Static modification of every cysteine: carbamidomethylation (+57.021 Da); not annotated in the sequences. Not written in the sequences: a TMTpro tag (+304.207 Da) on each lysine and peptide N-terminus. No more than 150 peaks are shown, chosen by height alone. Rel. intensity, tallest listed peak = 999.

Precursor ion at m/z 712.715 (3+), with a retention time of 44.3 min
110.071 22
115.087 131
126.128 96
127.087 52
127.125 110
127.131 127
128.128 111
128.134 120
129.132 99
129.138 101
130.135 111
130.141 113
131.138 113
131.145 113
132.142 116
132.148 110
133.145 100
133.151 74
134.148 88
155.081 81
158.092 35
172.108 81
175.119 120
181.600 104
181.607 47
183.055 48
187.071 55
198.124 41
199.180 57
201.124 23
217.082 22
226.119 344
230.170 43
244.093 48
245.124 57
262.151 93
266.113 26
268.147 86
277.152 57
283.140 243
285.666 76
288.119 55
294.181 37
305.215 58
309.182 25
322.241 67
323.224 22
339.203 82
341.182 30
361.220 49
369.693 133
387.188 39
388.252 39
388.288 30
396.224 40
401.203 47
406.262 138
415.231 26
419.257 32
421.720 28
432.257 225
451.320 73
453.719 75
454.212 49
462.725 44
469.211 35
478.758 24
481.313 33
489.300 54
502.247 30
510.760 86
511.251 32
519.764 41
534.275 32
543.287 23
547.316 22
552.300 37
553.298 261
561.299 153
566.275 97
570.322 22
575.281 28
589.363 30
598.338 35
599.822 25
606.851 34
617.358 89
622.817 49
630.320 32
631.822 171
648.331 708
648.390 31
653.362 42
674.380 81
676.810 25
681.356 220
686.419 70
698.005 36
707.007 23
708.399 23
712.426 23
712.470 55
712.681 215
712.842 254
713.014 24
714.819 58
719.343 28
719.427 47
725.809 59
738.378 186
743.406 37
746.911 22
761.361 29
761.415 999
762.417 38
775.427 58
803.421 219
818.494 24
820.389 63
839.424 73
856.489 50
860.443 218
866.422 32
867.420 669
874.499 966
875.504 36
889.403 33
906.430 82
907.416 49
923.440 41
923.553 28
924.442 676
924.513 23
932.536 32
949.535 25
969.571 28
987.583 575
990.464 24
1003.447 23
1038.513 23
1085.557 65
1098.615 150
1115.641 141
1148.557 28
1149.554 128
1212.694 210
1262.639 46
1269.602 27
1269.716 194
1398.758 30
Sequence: TM[+15.9949]QGEGPQLLLSEAVSR 99%
Modified residues: oxidation on M2 | Molecular formula: C84[13C]7H155N23[15N]2O31S | Theoretical neutral mass: 2135.1217 Da | Explained intensity: 76% | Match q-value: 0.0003 | Protein match: Large proline-rich protein BAG6 (Bag6, Q9Z1R2) | Protein positions: 1075-1091 | Taxon: Mus musculus | Observed mass: 2135.123 Da | Residues whose order the peaks leave open: none
Annotated peaks: 761.415 y(7), 874.499 y(8), 648.331 y(6), 924.442 b(6), 867.420 b(5), 987.583 y(9), 226.119 int PQ, 553.298 b(2), 283.140 int GPQ, 432.257 y(4), 681.356 b(3), 803.421 b(5)-CH4SO, 860.443 b(6)-CH4SO, 1212.694 y(11), 1269.716 y(12), 738.378 b(4), 561.299 y(5), 1098.615 y(10)-NH3, 1115.641 y(10), 406.262 b(1), 1149.554 b(8), 127.131 reporter ion, 175.119 y(1), 128.134 reporter ion, 132.142 reporter ion, 130.141 reporter ion, 131.145 reporter ion, 131.138 reporter ion, 130.135 reporter ion, 128.128 reporter ion, 132.148 reporter ion, 127.125 reporter ion, 129.138 reporter ion, 133.145 reporter ion, 129.132 reporter ion, 126.128 reporter ion, 262.151 y(2), 617.358 b(3)-CH4SO, 134.148 reporter ion, 339.203 int PQL, 906.430 b(6)-H2O, 674.380 b(4)-CH4SO, 172.108 y(3)-H2O++, 155.081 int GP, 133.151 reporter ion, 839.424 a(5), 1085.557 b(8)-CH4SO, 305.215 intact tag, 245.124 y(2)-NH3, 288.119 int SEA, 187.071 int GE, 489.300 b(2)-CH4SO, 127.087 int GP-CO, 856.489 y(8)-H2O, 907.416 b(6)-NH3, 361.220 y(3), 244.093 int GEG, 401.203 int LSEA, 1262.639 b(9), 653.362 a(3), 198.124 int PQ-CO, 396.224 int GPQL, 387.188 int SEAV, 762.417 y(7) isotope, 743.406 y(7)-H2O, 875.504 y(8) isotope, 598.338 y(11)-NH3++, 158.092 y(1)-NH3, 606.851 y(11)++, 630.320 y(6)-H2O, 1398.758 y(13), 969.571 y(9)-H2O, 415.231 y(4)-NH3, 201.124 int LS, 543.287 y(5)-H2O, 217.082 int SE

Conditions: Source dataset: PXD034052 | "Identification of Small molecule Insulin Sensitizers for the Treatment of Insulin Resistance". Organism of origin: Mus musculus. Recorded for this sample: multiplex: pooled TMTpro-16plex channels of mixed experimental conditions. Enzyme used for proteolysis: trypsin. Fragmentation: HCD; instrument: Orbitrap Eclipse.